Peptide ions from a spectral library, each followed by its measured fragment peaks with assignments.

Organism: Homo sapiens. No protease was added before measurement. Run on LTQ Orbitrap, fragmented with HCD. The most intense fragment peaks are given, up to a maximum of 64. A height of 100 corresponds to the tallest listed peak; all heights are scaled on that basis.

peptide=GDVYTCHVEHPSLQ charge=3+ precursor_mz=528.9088
    110.071, 55 "H immonium"
    120.080, 38
    127.050, 70
    129.102, 87
    130.050, 42 "y1-NH3"
    136.075, 100 "Y immonium"
    141.102, 11
    145.060, 22 "a2"
    147.076, 67 "y1"
    153.102, 12
    167.081, 13
    169.097, 11
    173.055, 32 "b2"
    185.091, 18
    187.107, 34
    201.106, 11
    202.107, 14
    219.148, 11
    226.118, 23
    235.143, 32
    237.122, 15
    260.160, 42 "y2"
    263.138, 16
    264.872, 13
    272.123, 13 "b3"
    280.164, 22 "int(PSL-H2O)"
    298.175, 14 "int(PSL)"
    308.806, 11
    318.791, 43
    335.804, 12
    336.802, 39
    338.802, 12
    342.122, 12 "int(TCH)"
    363.788, 19
    381.800, 14
    437.185, 18
    444.244, 74 "y4"
    446.192, 10
    473.741, 14 "y8²⁺"
    484.713, 16
    485.713, 20
    500.724, 13
    502.728, 11
    511.701, 15
    518.717, 48
    525.246, 13 "y9²⁺"
    526.717, 11
    546.732, 11
    568.251, 14
    575.261, 15
    575.765, 38 "y10²⁺"
    577.256, 14
    604.253, 14
    606.246, 12
    648.790, 13 "y11-NH3²⁺"
    657.299, 42 "y11²⁺"
    707.286, 20
    710.346, 14 "y6"
    733.296, 20
    809.413, 22 "y7"
    842.359, 25
    870.355, 42
    969.421, 15
    1049.479, 12 "y9"
Match confidence: 0.99

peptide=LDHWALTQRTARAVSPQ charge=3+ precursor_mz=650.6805
    110.071, 42 "H immonium"
    120.080, 3
    129.102, 12
    136.075, 5
    147.076, 5 "y1"
    156.076, 7
    159.091, 5 "W immonium"
    183.112, 3
    185.092, 2 "int(SP)"
    201.123, 6 "a2"
    203.102, 2
    225.097, 3 "int(DH-CO)"
    227.102, 3 "y2-NH3"
    229.118, 3 "b2"
    236.066, 3
    239.094, 3
    244.128, 24 "y2"
    253.092, 13 "int(DH)"
    281.087, 4
    296.149, 8 "int(HW-CO)"
    324.144, 8 "int(HW)"
    331.160, 6 "y3"
    348.165, 11 "b3-H2O"
    355.069, 5
    359.027, 10
    366.176, 25 "b3"
    429.087, 5
    439.171, 2 "int(DHW)"
    524.260, 4 "a4"
    552.255, 3 "b4"
    568.970, 4
    574.643, 29 "y15³⁺"
    601.307, 3
    606.981, 3
    607.314, 4
    607.831, 5 "y11²⁺"
    612.986, 7 "y16³⁺"
    621.678, 5
    623.292, 3 "b5"
    624.341, 3
    624.672, 4
    638.677, 2
    639.007, 4
    644.679, 12 "prec-H2O³⁺"
    664.375, 15 "y12²⁺"
    677.881, 2
    690.888, 2 "y13-H2O²⁺"
    691.383, 5 "y13-NH3²⁺"
    699.893, 70 "y13²⁺"
    728.397, 3 "y7"
    728.904, 4
    731.394, 3
    752.392, 3 "b13-NH3²⁺"
    770.922, 3
    783.924, 3 "y14-H2O²⁺"
    784.421, 12 "y14-NH3²⁺"
    792.932, 100 "y14²⁺"
    797.417, 2
    829.453, 4 "y8"
    845.450, 3 "b15-NH3²⁺"
    852.957, 4
    861.461, 12 "y15²⁺"
    918.975, 7 "y16²⁺"
    1138.623, 3
Match confidence: 0.99